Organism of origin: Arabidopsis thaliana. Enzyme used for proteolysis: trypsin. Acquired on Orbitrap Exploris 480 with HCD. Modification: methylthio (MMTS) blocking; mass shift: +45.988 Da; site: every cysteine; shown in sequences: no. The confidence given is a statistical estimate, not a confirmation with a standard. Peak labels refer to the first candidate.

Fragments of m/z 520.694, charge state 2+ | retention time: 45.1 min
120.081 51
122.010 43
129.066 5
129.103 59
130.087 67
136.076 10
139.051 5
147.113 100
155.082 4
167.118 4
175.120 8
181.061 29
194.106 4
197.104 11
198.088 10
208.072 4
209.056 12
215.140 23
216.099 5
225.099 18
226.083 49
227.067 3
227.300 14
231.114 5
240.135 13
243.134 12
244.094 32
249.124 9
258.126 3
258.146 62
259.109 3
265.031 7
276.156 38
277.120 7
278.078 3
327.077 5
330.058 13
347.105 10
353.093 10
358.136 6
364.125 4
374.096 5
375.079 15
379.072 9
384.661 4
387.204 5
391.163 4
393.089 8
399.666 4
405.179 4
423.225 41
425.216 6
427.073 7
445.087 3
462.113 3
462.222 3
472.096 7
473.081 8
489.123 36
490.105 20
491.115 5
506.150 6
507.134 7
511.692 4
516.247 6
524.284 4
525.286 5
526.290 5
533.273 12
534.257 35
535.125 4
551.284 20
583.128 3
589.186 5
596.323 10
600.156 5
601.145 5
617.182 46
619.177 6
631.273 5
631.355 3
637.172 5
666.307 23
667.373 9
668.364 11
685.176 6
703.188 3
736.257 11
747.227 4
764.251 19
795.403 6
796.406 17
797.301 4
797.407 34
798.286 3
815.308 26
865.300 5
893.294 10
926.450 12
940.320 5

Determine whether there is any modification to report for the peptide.
Yes - cyclisation to pyroglutamate on the N-terminus.

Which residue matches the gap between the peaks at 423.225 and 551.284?
The step is 128.059; glutamine (Q) has residue mass 128.059 and matches it.

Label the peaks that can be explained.
147.113 is y1 | 276.156 is y2 | 423.225 is y3 | 551.284 is y4 | 666.307 is y5 | 815.308 is y6 | 226.083 is b2 | 375.079 is b3 | 490.105 is b4 | 129.103 is y1-H2O | 130.087 is y1-NH3 | 258.146 is y2-H2O | 533.273 is y4-H2O | 534.257 is y4-NH3 | 797.301 is y6-H2O | 798.286 is y6-NH3 | 208.072 is b2-H2O | 209.056 is b2-NH3 | 472.096 is b4-H2O | 473.081 is b4-NH3 | 600.156 is b5-H2O | 601.145 is b5-NH3 | 747.227 is b6-H2O | 198.088 is a2 | 462.113 is a4 | 511.692 is precursor-H2O++ | 216.099 is internal-DQ-CO | 244.094 is internal-DQ | 249.124 is internal-FE-CO | 259.109 is internal-FE-H2O | 265.031 is internal-CD | 277.120 is internal-FE | 379.072 is internal-NCD | 391.163 is internal-DQF | 393.089 is internal-CDQ | 405.179 is internal-QFE | 507.134 is internal-NCDQ | 120.081 is immonium F

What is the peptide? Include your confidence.
[Gln->pyro-Glu]-QNCDQFEK - 99%

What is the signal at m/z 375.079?
m/z 375.079 is due to b3, that is, the first 3 residues (QNC), charge 1+.

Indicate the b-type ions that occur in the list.
b2, b3 and b4.

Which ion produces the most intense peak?
m/z 147.113 = y1; the last residue (K), charge 1+.

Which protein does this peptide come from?
Albumin (ALB, P02769, Bos taurus), residues 413 to 420.